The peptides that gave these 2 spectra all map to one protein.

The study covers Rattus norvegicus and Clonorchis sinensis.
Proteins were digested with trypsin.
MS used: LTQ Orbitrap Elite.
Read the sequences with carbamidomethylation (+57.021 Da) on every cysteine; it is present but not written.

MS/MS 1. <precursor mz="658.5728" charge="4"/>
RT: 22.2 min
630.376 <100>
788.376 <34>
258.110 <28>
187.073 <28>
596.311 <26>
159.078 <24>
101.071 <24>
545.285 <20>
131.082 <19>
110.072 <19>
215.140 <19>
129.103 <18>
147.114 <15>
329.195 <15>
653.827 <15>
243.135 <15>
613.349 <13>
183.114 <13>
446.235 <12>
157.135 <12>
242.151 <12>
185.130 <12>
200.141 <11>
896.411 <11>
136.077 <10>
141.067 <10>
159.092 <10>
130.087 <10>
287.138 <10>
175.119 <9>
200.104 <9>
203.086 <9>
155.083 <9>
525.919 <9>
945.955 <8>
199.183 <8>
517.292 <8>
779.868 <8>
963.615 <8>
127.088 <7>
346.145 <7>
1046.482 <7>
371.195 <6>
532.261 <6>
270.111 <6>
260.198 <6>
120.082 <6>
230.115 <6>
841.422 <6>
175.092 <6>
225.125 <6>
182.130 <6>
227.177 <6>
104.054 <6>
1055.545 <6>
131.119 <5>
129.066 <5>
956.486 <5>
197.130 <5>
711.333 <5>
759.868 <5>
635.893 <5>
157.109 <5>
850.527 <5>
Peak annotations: y1 at 175.12, y3 at 329.20, y5 at 613.35, y7^2 at 446.24, y9^2 at 532.26, y10^2 at 596.31, y11^2 at 653.83, y12^2 at 711.33, y13^2 at 759.87, y14^2 at 788.38, y14^3 at 525.92, y16^2 at 896.41, y17^2 at 945.96, b2 at 187.07, b3 at 258.11, b4 at 371.20, y1-H2O at 157.11, y9-NH3 at 1046.48, y14-NH3^2 at 779.87, a2 at 159.08, a3 at 230.12, int. DGP at 270.11, imm. Q at 101.07, imm. M at 104.05, imm. F at 120.08
Candidates, best first:
1. ADALEIQVTDGPDDKGDMFQRPGR (very strong, 99%)

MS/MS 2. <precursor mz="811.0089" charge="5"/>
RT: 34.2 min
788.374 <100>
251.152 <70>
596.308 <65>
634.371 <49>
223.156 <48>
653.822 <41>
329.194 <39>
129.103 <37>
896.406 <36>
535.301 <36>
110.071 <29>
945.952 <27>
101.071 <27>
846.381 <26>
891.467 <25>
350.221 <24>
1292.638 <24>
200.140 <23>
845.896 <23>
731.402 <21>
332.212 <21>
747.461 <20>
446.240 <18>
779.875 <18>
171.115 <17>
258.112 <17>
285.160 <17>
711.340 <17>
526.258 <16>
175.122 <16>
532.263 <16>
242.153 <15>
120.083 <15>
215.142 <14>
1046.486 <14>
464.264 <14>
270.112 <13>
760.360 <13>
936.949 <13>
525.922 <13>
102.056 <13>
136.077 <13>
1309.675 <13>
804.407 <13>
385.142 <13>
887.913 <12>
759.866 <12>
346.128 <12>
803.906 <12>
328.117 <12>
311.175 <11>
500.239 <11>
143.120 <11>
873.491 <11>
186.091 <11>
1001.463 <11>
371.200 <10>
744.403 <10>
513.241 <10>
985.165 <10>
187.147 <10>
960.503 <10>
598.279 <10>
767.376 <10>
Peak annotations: y1 at 175.12, y3 at 329.19, y7 at 891.47, y7^2 at 446.24, y9^2 at 532.26, y10^2 at 596.31, y11^2 at 653.82, y12^2 at 711.34, y13^2 at 759.87, y14^2 at 788.37, y14^3 at 525.92, y15^2 at 845.90, y16^2 at 896.41, y17^2 at 945.95, b2 at 251.15, b3 at 350.22, b4 at 464.26, b5 at 535.30, b6 at 634.37, b7 at 747.46, b12 at 1292.64, b15^2 at 803.91, b18^2 at 960.50, y9-NH3 at 1046.49, y14-NH3^2 at 779.88, y16-NH3^2 at 887.91, y17-H2O^2 at 936.95, y18-NH3^2 at 1001.46, b3-H2O at 332.21, a2 at 223.16, int. AV-CO at 143.12, int. AV at 171.12, int. LT-CO at 187.15, int. AK at 200.14, int. LT at 215.14, int. IQ at 242.15, int. ADA at 258.11, int. DGP at 270.11, int. VNA at 285.16, int. PDD at 328.12, int. TED at 346.13, imm. Q at 101.07, imm. E at 102.06, imm. H at 110.07, imm. F at 120.08, y14^3 13C at 526.26, b15^2 13C at 804.41
Candidates, best first:
1. HLVNAVLTEDEAKADALEIQVTDGPDDKGDMFQRPGR (very strong, 99%)

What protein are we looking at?
Iso-1-cytochrome c (CSKR_100245, A0A8T1MK39, Clonorchis sinensis).

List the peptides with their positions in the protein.
HLVNAVLTEDEAKADALEIQVTDGPDDKGDMFQRPGR (107-143), ADALEIQVTDGPDDKGDMFQRPGR (120-143).

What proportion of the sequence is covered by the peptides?
Residues covered: 37; residues in the protein: 303; coverage: 12%.